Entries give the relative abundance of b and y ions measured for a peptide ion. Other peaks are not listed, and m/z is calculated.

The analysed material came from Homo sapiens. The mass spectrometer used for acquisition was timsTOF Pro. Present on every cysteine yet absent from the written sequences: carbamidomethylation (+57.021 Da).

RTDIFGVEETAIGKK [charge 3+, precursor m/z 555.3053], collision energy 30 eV
275.208	15	y2
309.203	22	y6^2
332.229	49	y3
345.682	18	b6^2
373.183	55	b3
438.245	3	y8^2
445.313	55	y4
486.267	44	b4
487.779	21	y9^2
516.350	51	y5
574.783	12	b10^2
610.301	12	b11^2
617.398	54	y6
633.336	31	b5
646.366	13	y12^2
690.357	100	b6
746.441	45	y7
754.404	6	y14^2
789.425	46	b7
875.483	20	y8
918.468	20	b8
974.552	12	y9
1031.573	14	y10
1047.510	14	b9
1332.679	4	b12

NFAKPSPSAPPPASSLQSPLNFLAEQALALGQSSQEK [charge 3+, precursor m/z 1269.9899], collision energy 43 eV
323.171	49	b6^2
404.214	64	y3
415.214	51	b8^2
461.251	60	b4
491.246	42	y4
578.278	100	y5
706.337	15	y6
763.358	55	y7
876.442	11	y8
882.949	68	b18^2
900.457	47	b9
947.479	63	y9
1022.539	76	y19^2
1066.055	81	y20^2
1175.115	55	b23^2
1262.653	77	b13
1349.685	46	b14
1374.703	77	b27^2
1388.702	62	y13
1431.245	75	b28^2
1523.306	33	b30^2
1549.801	86	b16

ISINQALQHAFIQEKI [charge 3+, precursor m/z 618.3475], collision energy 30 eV
260.197	69	y2
389.239	38	y3
424.747	64	y7^2
428.250	55	b4
493.277	100	y8^2
503.277	53	b9^2
517.298	71	y4
538.796	26	b10^2
557.306	35	y9^2
612.330	74	b11^2
627.346	56	b6
630.382	93	y5
649.367	74	y11^2
713.396	98	y12^2
770.418	74	y13^2
777.451	54	y6
797.423	46	b14^2
826.960	53	y14^2
848.488	35	y7
861.470	45	b15^2
870.476	70	y15^2
985.547	39	y8
1113.605	31	y9
1226.689	59	y10

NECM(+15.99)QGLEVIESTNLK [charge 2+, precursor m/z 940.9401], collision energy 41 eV
260.197	58	y2
374.240	75	y3
404.123	46	b3
475.287	100	y4
551.159	11	b4
562.320	43	y5
679.217	30	b5
691.362	71	y6
736.239	22	b6
804.446	79	y7
849.323	26	b7
903.515	11	y8
978.366	86	b8
1032.557	23	y9
1077.434	24	b9
1145.641	36	y10
1190.518	47	b10
1202.663	23	y11
1330.721	42	y12
1477.757	12	y13

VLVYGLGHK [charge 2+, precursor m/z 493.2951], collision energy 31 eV
284.172	19	y2
312.228	28	b3
341.193	28	y3
454.277	28	y4
511.299	83	y5
532.313	9	b5
674.362	100	y6
702.419	34	b7
773.430	56	y7
886.515	17	y8

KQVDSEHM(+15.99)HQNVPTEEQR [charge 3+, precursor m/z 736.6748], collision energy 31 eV
257.161	88	b2
356.229	55	b3
432.220	47	y3
471.256	44	b4
554.746	81	b9^2
558.288	54	b5
618.775	66	b10^2
619.300	40	y10^2
662.310	47	y5
675.796	39	b11^2
687.331	8	b6
692.817	65	y11^2
725.331	74	b12^2
759.363	100	y6
761.347	66	y12^2
824.381	20	b14^2
824.390	87	b7
858.432	40	y7
869.384	39	y14^2
926.898	36	y15^2
953.423	39	b16^2
971.425	9	b8
972.474	35	y8
976.432	40	y16^2
1040.461	52	y17^2

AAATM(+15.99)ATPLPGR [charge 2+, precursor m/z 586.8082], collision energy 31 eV
214.119	14	b3
315.166	16	b4
329.193	26	y3
442.277	17	y4
462.202	20	b5
533.239	17	b6
539.330	100	y5
634.286	10	b7
640.378	52	y6
711.415	47	y7
844.423	3	b9
858.450	35	y8
959.498	9	y9
1030.535	22	y10
1101.572	4	y11

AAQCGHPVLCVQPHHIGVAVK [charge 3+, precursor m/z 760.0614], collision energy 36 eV
317.218	63	y3
431.171	52	b4
473.308	66	y5
488.192	57	b5
547.747	99	b10^2
625.251	66	b6
778.366	100	b14^2
821.372	48	b8
860.510	28	y8
903.438	55	b16^2
957.563	13	y9
1017.001	27	b19^2
1066.536	74	b20^2

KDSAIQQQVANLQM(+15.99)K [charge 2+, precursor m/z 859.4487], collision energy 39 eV
244.129	24	b2
294.148	60	y2
331.161	50	b3
402.198	47	b4
422.207	48	y3
515.282	100	b5
535.291	67	y4
643.341	50	b6
649.334	42	y5
720.371	19	y6
771.400	41	b7
819.439	35	y7
899.458	56	b8
947.498	32	y8
998.527	63	b9
1069.564	43	b10
1075.556	50	y9
1203.615	50	y10
1296.691	39	b12
1316.699	21	y11
1424.749	37	b13

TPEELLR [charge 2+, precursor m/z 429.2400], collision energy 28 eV
199.108	26	b2
288.203	18	y2
328.150	26	b3
401.287	40	y3
457.193	20	b4
530.330	87	y4
659.372	100	y5
756.425	43	y6

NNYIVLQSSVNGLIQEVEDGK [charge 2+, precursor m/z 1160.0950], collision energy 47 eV
319.161	70	y3
392.156	82	b3
448.204	79	y4
505.241	63	b4
547.272	41	y5
604.309	100	b5
676.315	31	y6
717.393	23	b6
804.373	49	y7
845.452	22	b7
917.457	56	y8
932.484	40	b8
1019.516	85	b9
1030.542	42	y9
1087.563	35	y10
1118.584	23	b10
1201.606	51	y11
1387.706	10	y13
1474.738	35	y14

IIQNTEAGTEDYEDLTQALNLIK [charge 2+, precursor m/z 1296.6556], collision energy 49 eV
355.234	73	b3
487.324	100	y4
570.325	97	b5
600.408	64	y5
671.445	76	y6
699.367	66	b6
770.404	40	b7
799.504	13	y7
827.426	27	b8
900.551	71	y8
928.473	43	b9
1013.635	54	y9
1057.516	26	b10
1172.543	63	b11
1257.705	36	y11
1420.768	61	y12

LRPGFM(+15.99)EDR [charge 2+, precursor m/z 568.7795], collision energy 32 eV
270.192	63	b2
290.146	65	y2
367.245	83	b3
419.188	100	y3
424.267	39	b4
571.335	71	b5
770.314	45	y6
847.413	25	b7
867.367	36	y7
962.440	65	b8